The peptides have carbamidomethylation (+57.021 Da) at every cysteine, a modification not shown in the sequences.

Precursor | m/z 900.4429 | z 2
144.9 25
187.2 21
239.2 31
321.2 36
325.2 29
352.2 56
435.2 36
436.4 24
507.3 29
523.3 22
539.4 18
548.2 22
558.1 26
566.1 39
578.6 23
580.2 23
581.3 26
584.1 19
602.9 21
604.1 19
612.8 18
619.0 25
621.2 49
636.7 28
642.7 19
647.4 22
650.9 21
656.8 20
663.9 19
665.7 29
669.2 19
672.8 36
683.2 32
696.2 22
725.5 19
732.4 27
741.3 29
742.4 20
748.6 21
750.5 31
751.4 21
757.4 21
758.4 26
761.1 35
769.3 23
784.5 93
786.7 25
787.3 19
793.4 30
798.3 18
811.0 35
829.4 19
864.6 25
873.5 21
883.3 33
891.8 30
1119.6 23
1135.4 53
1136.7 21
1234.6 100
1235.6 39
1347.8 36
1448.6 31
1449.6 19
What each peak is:
321.2,y3 +SSK
507.3,y5 +AD
621.2,y6 +N
750.5,y7 +E
1135.4,y10 +QEQ
1234.6,y11 +V
1347.8,y12 +I
1448.6,y13 +T
352.2,b3 +TLH
566.1,b5 +TI
793.4,b7 +VQ
683.2,b12²⁺
732.4,y7-H2O
435.2,b4-H2O
548.2,b5-H2O
647.4,b6-H2O
187.2,a2
1235.6,y11+i
1449.6,y13+i
Potential peptides:
* TLHTIVQEQENADSSK: confident, 99%
PTMs: none | Formula: C74H122N22O30 | Calculated mass: 1798.8697 Da | Precursor error: +0.8 ppm | Explained intensity: 38% | Backbone bonds with an ion: 10 of 15 | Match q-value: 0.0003 | Protein match: NADPH--cytochrome P450 reductase (A0A3Q7G913) | Residues: 676-691 | Taxon: Solanum lycopersicum | Neutral mass: 1798.871 Da

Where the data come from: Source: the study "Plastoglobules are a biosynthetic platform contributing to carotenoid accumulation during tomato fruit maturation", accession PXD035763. The biological material was derived from Solanum lycopersicum. Sample conditions: strain: Micro-Tom; material: fruit plastoglobules. The peptides come from proteins digested with trypsin. Data were collected on Orbitrap Exploris 480. Expect fragment mass errors of up to 0.5 m/z.